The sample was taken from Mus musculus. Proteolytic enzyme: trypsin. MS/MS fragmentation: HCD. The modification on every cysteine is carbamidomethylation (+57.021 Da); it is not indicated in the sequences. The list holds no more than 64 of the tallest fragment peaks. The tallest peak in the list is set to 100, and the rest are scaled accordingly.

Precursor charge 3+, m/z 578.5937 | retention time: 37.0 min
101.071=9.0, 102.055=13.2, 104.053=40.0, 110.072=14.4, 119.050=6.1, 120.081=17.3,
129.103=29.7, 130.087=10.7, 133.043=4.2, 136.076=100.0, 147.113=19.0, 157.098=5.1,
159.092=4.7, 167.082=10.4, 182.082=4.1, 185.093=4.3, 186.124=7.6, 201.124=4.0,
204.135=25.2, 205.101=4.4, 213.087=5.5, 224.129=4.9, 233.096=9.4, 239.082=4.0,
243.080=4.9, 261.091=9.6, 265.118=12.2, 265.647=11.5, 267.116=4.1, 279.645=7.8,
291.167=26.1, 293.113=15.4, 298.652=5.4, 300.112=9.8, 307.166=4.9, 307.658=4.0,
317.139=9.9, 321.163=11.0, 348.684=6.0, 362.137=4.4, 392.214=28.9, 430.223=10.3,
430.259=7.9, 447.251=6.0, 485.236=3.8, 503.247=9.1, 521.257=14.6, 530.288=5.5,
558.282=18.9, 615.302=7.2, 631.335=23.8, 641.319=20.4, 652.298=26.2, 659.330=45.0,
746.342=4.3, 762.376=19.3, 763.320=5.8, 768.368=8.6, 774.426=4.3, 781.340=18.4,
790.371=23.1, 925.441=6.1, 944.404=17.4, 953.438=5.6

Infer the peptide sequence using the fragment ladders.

The precursor, m/z 578.5937 with charge state 3+, has neutral mass 1732.759 Da.

The y-ion series, read from the C-terminus, with a start of 19.018 (water plus a proton):
y1 147.113: +128.095 = K
y2 204.135: +57.022 = G
y3 291.167: +87.032 = S
y4 392.214: +101.047 = T
y5 521.257: +129.043 = E
y6 652.298: +131.041 = M
y7 781.340: +129.042 = E
y8 944.404: +163.064 = Y
How far from the last y ion to MH+? 789.36 = an unread stretch

b ions in order from the N-terminus, measured from a proton (1.007):
b2 317.139: +316.132 = a gap (could be C(+57.02) + R, in either order)
b3 430.223: +113.084 = L/I
b4 558.282: +128.059 = Q
b5 659.330: +101.048 = T
b6 790.371: +131.041 = M
b7 953.438: +163.067 = Y

Combined: {316.132}LQTMYEMETSGK. These steps give only the mass of each gap. L = Leu or Ile.

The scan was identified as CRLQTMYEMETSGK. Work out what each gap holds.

C[Carbamidomethyl]R accounts for the 316.132 gap (calc. 316.132).
Whole peptide: calculated 1732.758 Da, measured 1732.759.

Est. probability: 99%
Matched peaks: 136.076 [imm Y], 659.330 [b5], 104.053 [imm M], 129.103 [y1-H2O], 392.214 [y4], 652.298 [y6], 291.167 [y3], 204.135 [y2], 631.335 [a5], 790.371 [b6], 641.319 [b5-H2O], 762.376 [a6], 147.113 [y1], 558.282 [b4], 781.340 [y7], 944.404 [y8], 293.113 [internal YE], 521.257 [y5], 102.055 [imm E], 265.118 [internal YE-CO], 321.163 [b5-H2O(2+)], 130.087 [y1-NH3], 430.223 [b3], 317.139 [b2], 300.112 [b2-NH3], 261.091 [internal EM], 233.096 [internal TM], 503.247 [y5-H2O], 101.071 [imm Q], 279.645 [b4(2+)], 186.124 [y2-H2O], 925.441 [a7], 953.438 [b7], 530.288 [a4], 243.080 [internal EM-H2O], 205.101 [internal TM-CO], 362.137 [internal MET], 133.043 [a1]